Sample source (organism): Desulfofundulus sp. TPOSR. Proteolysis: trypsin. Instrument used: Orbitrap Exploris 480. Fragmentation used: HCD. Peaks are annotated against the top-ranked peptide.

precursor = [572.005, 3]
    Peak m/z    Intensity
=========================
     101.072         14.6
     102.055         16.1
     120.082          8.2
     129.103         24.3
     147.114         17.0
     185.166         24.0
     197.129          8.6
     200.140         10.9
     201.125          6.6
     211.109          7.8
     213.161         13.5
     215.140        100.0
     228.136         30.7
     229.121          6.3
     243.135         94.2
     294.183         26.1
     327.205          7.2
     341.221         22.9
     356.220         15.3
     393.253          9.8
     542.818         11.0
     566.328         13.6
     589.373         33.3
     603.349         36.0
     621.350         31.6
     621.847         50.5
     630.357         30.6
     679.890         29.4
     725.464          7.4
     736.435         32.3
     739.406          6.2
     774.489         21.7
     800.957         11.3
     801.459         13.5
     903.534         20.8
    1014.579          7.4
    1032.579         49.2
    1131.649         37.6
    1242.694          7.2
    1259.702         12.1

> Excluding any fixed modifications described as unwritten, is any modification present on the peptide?
No, nothing to report.

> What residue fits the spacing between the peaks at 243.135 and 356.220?
Peak-to-peak difference 113.085; matches leucine or isoleucine (L/I), residue mass 113.084.

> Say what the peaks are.
101.072 imm(Q), 102.055 imm(E), 120.082 imm(F), 129.103 y1-H2O, 147.114 y1, 185.166 internal-LV-CO, 197.129 y3++, 200.140 internal-VQ-CO, 201.125 internal-VE-CO, 211.109 internal-VE-H2O, 213.161 internal-LV, 215.140 a2, 228.136 internal-VQ, 229.121 internal-VE, 243.135 b2, 294.183 y2, 327.205 internal-VQV, 341.221 internal-LVQ, 356.220 b3, 393.253 y3, 566.328 y10++, 589.373 y5, 621.350 y11-H2O++, 621.847 y11-NH3++, 630.357 y11++, 679.890 y12++, 736.435 y13++, 774.489 y7, 800.957 y14++, 801.459 y14++ iso1, 903.534 y8, 1032.579 y9, 1131.649 y10, 1259.702 y11

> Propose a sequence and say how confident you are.
#1 LELVQVEEGKPVVFK, 0.90

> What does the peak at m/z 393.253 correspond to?
Identity of m/z 393.253: y3 - the last 3 residues (VFK), charge 1+.

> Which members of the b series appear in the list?
b2 and b3.

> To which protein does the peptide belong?
Trigger factor (tig, A0A6N7ILF3, Desulfofundulus thermobenzoicus), residues 93 to 107 (shared; other genes: 1).